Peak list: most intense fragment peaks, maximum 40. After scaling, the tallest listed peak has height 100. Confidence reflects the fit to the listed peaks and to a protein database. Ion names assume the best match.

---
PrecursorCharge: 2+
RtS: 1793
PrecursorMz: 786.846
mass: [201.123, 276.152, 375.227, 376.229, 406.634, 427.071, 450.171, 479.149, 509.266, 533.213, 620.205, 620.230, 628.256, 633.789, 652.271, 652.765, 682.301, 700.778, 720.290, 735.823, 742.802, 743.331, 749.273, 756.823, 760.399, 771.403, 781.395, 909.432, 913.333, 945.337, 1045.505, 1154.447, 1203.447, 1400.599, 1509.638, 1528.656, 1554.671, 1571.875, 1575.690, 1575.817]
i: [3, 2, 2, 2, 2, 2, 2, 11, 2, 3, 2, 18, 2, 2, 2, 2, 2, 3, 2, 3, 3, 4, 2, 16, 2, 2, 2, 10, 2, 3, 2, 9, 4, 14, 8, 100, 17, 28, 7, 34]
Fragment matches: 276.152 y2 | 375.227 y3 | 652.271 y10++ | 742.802 y12-NH3++ | 909.432 y7 | 1400.599 y11
Sequence: ATPVELEYNQVEK with an iron(III) ion in place of three protons (+52.911 Da) (unlocalised) [40%]

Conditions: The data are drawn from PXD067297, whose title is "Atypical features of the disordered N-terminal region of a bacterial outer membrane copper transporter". Species of origin: Caulobacter vibrioides NA1000. Sample details: strain: NA1000; medium: PYE. Digestion was done with trypsin. Instrument | timsTOF Pro.